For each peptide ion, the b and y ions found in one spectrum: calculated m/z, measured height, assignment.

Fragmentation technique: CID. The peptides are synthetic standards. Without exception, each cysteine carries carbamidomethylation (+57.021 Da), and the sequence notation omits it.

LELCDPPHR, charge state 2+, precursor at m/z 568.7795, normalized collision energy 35
peak(175.119, 2.0) y1
peak(243.134, 7.0) b2
peak(356.218, 4.0) b3
peak(391.174, 1.0) y6²⁺
peak(409.231, 3.0) y3
peak(447.716, 16.0) y7²⁺
peak(506.283, 100.0) y4
peak(512.237, 7.0) y8²⁺
peak(516.249, 4.0) b4
peak(621.310, 5.0) y5
peak(631.276, 64.0) b5
peak(781.341, 8.0) y6
peak(894.425, 7.0) y7
peak(962.440, 4.0) b8

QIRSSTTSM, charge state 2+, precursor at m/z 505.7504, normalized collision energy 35
peak(150.058, 18.2) y1
peak(237.090, 90.9) y2
peak(338.138, 18.2) y3
peak(398.251, 18.2) b3
peak(431.225, 63.6) b8²⁺
peak(439.186, 9.1) y4
peak(441.721, 18.2) y8²⁺
peak(485.283, 9.1) b4
peak(572.315, 9.1) b5
peak(613.250, 9.1) y6
peak(673.363, 27.3) b6
peak(769.351, 36.4) y7
peak(774.410, 100.0) b7
peak(861.442, 36.4) b8

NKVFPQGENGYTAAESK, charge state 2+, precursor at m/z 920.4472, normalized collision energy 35
peak(342.214, 7.0) b3
peak(434.225, 4.0) y4
peak(489.282, 27.0) b4
peak(505.262, 2.0) y5
peak(507.754, 1.0) b9²⁺
peak(535.243, 1.0) y10²⁺
peak(563.754, 1.0) y11²⁺
peak(586.335, 2.0) b5
peak(606.309, 4.0) y6
peak(617.796, 2.0) b11²⁺
peak(627.784, 2.0) y12²⁺
peak(668.320, 2.0) b12²⁺
peak(676.310, 7.0) y13²⁺
peak(703.839, 3.0) b13²⁺
peak(714.393, 4.0) b6
peak(739.357, 1.0) b14²⁺
peak(749.844, 12.0) y14²⁺
peak(769.373, 3.0) y7
peak(771.415, 2.0) b7
peak(799.378, 2.0) y15²⁺
peak(803.878, 5.0) b15²⁺
peak(826.394, 3.0) y8
peak(847.394, 6.0) b16²⁺
peak(863.426, 8.0) y16²⁺
peak(900.457, 6.0) b8
peak(940.437, 6.0) y9
peak(1014.500, 5.0) b9
peak(1069.480, 2.0) y10
peak(1126.501, 10.0) y11
peak(1234.585, 6.0) b11
peak(1254.560, 3.0) y12
peak(1335.633, 4.0) b12
peak(1351.612, 100.0) y13
peak(1406.670, 7.0) b13
peak(1477.707, 5.0) b14
peak(1498.681, 42.0) y14
peak(1597.749, 18.0) y15
peak(1606.750, 10.0) b15

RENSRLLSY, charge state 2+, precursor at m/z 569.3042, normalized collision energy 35
peak(182.081, 10.0) y1
peak(269.113, 23.0) y2
peak(286.151, 7.0) b2
peak(322.167, 28.0) b5²⁺
peak(378.709, 10.0) b6²⁺
peak(382.197, 1.0) y3
peak(400.194, 8.0) b3
peak(426.732, 7.0) y7²⁺
peak(435.251, 27.0) b7²⁺
peak(478.767, 100.0) b8²⁺
peak(487.226, 8.0) b4
peak(495.281, 1.0) y4
peak(643.327, 4.0) b5
peak(651.382, 3.0) y5
peak(738.414, 7.0) y6
peak(852.457, 58.0) y7
peak(981.500, 17.0) y8

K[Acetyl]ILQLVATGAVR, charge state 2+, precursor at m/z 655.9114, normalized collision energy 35
peak(274.187, 6.0) y2
peak(284.197, 34.0) b2
peak(287.669, 1.0) y6²⁺
peak(345.224, 7.0) y3
peak(369.250, 3.0) b6²⁺
peak(397.281, 26.0) b3
peak(402.246, 34.0) y4
peak(503.294, 41.0) y5
peak(514.317, 3.0) y10²⁺
peak(525.340, 23.0) b4
peak(568.856, 1.0) b11²⁺
peak(574.331, 84.0) y6
peak(638.424, 55.0) b5
peak(673.399, 79.0) y7
peak(737.492, 41.0) b6
peak(786.483, 53.0) y8
peak(808.529, 22.0) b7
peak(909.577, 16.0) b8
peak(914.542, 59.0) y9
peak(966.598, 4.0) b9
peak(1027.626, 100.0) y10
peak(1037.635, 8.0) b10
peak(1136.704, 10.0) b11
peak(1140.710, 2.0) y11